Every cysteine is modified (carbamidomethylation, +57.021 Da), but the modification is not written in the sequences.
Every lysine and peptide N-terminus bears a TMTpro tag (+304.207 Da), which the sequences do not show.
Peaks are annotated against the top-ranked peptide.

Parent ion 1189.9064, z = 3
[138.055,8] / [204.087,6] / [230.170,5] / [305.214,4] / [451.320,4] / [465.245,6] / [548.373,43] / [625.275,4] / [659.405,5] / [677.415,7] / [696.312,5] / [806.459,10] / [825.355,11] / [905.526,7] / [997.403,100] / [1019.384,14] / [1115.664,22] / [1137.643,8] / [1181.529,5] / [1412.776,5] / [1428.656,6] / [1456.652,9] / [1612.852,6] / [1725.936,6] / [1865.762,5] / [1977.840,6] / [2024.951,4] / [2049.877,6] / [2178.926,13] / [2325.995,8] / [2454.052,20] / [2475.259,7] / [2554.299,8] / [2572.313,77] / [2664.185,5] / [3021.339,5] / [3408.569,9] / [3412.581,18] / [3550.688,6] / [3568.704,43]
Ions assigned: 451.320 [y1 +K], 548.373 [y2 +P], 677.415 [y3 +E], 806.459 [y4 +E], 905.526 [y5 +V], 1115.664 [y7 +PL], 1612.852 [y11], 1725.936 [y12 +L], 465.245 [b1 +C], 625.275 [b2 +C], 696.312 [b3 +A], 825.355 [b4 +E], 997.403 [b6 +GD], 659.405 [y3-18], 2554.299 [y20-17], 305.214 [whole tag]
Peptide: CCAEGDPPACYGTVLAEFQPLVEEPK + a sodium ion in place of a proton (+21.982 Da) (site open)
Estimated confidence: 90%
Protein match: Albumin (Alb, P02770)
Neutral mass: 3566.697 Da

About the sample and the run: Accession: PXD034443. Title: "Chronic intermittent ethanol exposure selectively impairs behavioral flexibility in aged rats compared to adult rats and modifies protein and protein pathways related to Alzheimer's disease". The sample analysed here came from Rattus norvegicus. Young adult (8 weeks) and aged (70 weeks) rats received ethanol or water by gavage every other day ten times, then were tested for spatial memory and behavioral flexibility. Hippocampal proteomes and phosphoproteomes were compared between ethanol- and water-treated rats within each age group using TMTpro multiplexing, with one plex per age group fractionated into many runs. Protease: trypsin. Run on Q Exactive HF.